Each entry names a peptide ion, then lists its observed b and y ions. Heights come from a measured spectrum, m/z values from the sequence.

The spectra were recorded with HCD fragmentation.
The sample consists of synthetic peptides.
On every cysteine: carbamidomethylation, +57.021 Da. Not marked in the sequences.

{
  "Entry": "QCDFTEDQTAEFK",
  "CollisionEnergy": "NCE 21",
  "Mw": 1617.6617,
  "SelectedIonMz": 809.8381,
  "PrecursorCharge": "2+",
  "peakList": [[147.11, 16, "y1"], [289.10, 29, "b2"], [294.18, 51, "y2"], [404.12, 12, "b3"], [423.22, 28, "y3"], [494.26, 24, "y4"], [534.75, 2, "y9^2"], [551.19, 14, "b4"], [595.31, 25, "y5"], [608.28, 8, "y10^2"], [652.24, 5, "b5"], [665.79, 5, "y11^2"], [723.37, 23, "y6"], [745.81, 14, "y12^2"], [781.28, 5, "b6"], [838.39, 65, "y7"], [896.31, 7, "b7"], [967.44, 74, "y8"], [1024.37, 3, "b8"], [1068.48, 100, "y9"], [1125.42, 2, "b9"], [1196.45, 3, "b10"], [1215.55, 24, "y10"], [1325.49, 6, "b11"], [1330.58, 46, "y11"], [1472.56, 2, "b12"], [1490.61, 3, "y12"]]
}

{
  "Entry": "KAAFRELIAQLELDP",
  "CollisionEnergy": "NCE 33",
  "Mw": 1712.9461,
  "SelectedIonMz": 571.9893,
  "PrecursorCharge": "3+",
  "peakList": [[116.07, 100, "y1"], [231.10, 27, "y2"], [465.28, 5, "b8^2"], [500.80, 11, "b9^2"], [564.83, 41, "b10^2"], [621.37, 27, "b11^2"], [685.89, 20, "b12^2"], [799.95, 6, "b14^2"], [816.47, 4, "b7"], [929.56, 15, "b8"], [1000.59, 12, "b9"], [1128.65, 9, "b10"], [1370.78, 3, "b12"]]
}

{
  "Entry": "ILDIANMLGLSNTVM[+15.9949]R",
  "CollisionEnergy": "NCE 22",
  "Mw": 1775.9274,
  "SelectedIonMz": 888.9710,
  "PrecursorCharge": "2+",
  "peakList": [[175.12, 12, "y1"], [227.18, 6, "b2"], [322.15, 10, "y2"], [342.20, 22, "b3"], [455.29, 8, "b4"], [526.32, 18, "b5"], [636.31, 20, "y5"], [640.37, 11, "b6"], [718.37, 12, "y13^2"], [723.35, 55, "y6"], [771.41, 41, "b7"], [775.89, 8, "y14^2"], [836.43, 25, "y7"], [884.49, 36, "b8"], [893.45, 100, "y8"], [941.51, 18, "b9"], [1006.53, 43, "y9"], [1054.60, 18, "b10"], [1137.58, 22, "y10"], [1251.62, 30, "y11"], [1322.66, 28, "y12"]]
}

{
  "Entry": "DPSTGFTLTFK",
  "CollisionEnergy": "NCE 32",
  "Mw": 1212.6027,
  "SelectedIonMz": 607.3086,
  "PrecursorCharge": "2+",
  "peakList": [[147.11, 20, "y1"], [213.09, 48, "b2"], [294.18, 28, "y2"], [300.12, 30, "b3"], [378.72, 1, "y6^2"], [395.23, 43, "y3"], [401.17, 4, "b4"], [457.75, 1, "y8^2"], [458.19, 7, "b5"], [508.31, 18, "y4"], [549.80, 23, "y10^2"], [605.26, 4, "b6"], [609.36, 34, "y5"], [706.30, 3, "b7"], [756.43, 29, "y6"], [813.45, 100, "y7"], [819.39, 3, "b8"], [914.50, 62, "y8"], [920.44, 1, "b9"], [1001.53, 70, "y9"]]
}

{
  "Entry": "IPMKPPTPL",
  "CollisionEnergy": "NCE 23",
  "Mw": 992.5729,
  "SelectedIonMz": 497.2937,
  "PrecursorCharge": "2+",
  "peakList": [[132.10, 1, "y1"], [211.14, 4, "b2"], [229.15, 10, "y2"], [330.20, 1, "y3"], [342.18, 1, "b3"], [383.22, 1, "b7^2"], [392.23, 1, "y7^2"], [431.75, 3, "b8^2"], [440.75, 100, "y8^2"], [470.28, 1, "b4"], [524.31, 3, "y5"], [567.33, 1, "b5"], [664.39, 1, "b6"], [765.43, 5, "b7"], [783.44, 10, "y7"], [862.49, 1, "b8"], [880.50, 10, "y8"]]
}

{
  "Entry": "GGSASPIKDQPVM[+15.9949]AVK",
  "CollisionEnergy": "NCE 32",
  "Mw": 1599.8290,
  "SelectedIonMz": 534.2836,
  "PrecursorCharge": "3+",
  "peakList": [[115.05, 8, "b2"], [147.11, 48, "y1"], [159.11, 6, "y3^2"], [202.08, 29, "b3"], [246.18, 7, "y2"], [273.12, 14, "b4"], [317.22, 7, "y3"], [330.69, 21, "y6^2"], [360.15, 8, "b5"], [464.25, 14, "y4"], [516.28, 30, "y9^2"], [563.32, 7, "y5"], [572.82, 13, "y10^2"], [621.35, 100, "y11^2"], [660.37, 48, "y6"], [664.87, 92, "y12^2"], [700.38, 29, "y13^2"], [903.46, 28, "y8"], [1031.56, 20, "y9"]]
}

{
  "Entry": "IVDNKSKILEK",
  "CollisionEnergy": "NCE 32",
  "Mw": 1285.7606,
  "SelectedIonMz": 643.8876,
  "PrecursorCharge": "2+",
  "peakList": [[147.11, 90, "y1"], [213.16, 67, "b2"], [276.16, 51, "y2"], [328.19, 22, "b3"], [389.24, 27, "y3"], [480.30, 50, "y8^2"], [502.32, 27, "y4"], [537.81, 86, "y9^2"], [587.35, 83, "y10^2"], [630.42, 18, "y5"], [717.45, 64, "y6"], [785.45, 15, "b7"], [845.55, 18, "y7"], [898.54, 24, "b8"], [959.59, 31, "y8"], [1011.62, 23, "b9"], [1074.62, 100, "y9"], [1140.66, 19, "b10"], [1173.68, 16, "y10"]]
}

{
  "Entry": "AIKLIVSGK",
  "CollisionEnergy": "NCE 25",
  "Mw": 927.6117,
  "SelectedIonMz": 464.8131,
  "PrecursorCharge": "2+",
  "peakList": [[147.11, 4, "y1"], [185.13, 18, "b2"], [204.13, 5, "y2"], [291.17, 12, "y3"], [313.22, 4, "b3"], [372.75, 100, "y7^2"], [390.23, 12, "y4"], [426.31, 13, "b4"], [429.29, 14, "y8^2"], [503.32, 23, "y5"], [539.39, 5, "b5"], [616.40, 39, "y6"], [638.46, 3, "b6"], [725.49, 1, "b7"], [744.50, 41, "y7"], [782.51, 1, "b8"], [857.58, 1, "y8"]]
}